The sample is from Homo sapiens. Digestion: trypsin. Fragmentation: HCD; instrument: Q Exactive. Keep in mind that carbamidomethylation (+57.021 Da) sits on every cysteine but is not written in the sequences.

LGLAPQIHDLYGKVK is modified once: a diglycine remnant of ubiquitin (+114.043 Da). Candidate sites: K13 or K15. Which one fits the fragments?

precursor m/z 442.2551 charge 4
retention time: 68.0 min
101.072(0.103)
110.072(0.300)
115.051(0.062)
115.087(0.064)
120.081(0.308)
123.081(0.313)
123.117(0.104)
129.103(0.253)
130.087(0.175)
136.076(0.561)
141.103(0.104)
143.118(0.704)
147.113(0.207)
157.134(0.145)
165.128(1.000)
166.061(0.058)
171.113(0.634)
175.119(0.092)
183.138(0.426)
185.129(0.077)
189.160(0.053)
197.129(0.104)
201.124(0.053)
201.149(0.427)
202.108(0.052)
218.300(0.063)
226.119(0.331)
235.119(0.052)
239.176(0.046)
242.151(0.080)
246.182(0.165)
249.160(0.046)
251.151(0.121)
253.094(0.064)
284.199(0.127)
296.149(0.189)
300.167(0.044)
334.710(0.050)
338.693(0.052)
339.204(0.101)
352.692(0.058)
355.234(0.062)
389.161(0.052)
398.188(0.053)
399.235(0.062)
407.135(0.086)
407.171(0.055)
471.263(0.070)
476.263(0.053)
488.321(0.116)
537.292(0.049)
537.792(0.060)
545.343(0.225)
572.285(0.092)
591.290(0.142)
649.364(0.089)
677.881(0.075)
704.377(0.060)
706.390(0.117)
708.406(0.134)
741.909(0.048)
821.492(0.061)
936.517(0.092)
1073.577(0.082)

The evidence from y1 at 147.113 and y2 at 246.182 fits K13 and not K15. The peptide is LGLAPQIHDLYGK(gg)VK, with the modification on K13.

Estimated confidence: high, 99%
Ions assigned: Q immonium 101.072 | H immonium 110.072 | y1-H2O 129.103 | y1-NH3 130.087 | Y immonium 136.076 | a2 143.118 | y1 147.113 | b2 171.113 | internal-GLA 242.151 | y2 246.182 | b3 284.199 | internal-PQI 339.204 | b4 355.234 | internal-GK(gg)V 399.235 | y11^3+ 471.263 | internal-PQIH 476.263 | y3 488.321 | y8^2+ 537.292 | y8^2+ isotope 537.792 | y4 545.343 | internal-PQIHD 591.290 | internal-PQIHDL 704.377 | y11^2+ 706.390 | y5 708.406 | y12^2+ 741.909 | y6 821.492 | y7 936.517 | y8 1073.577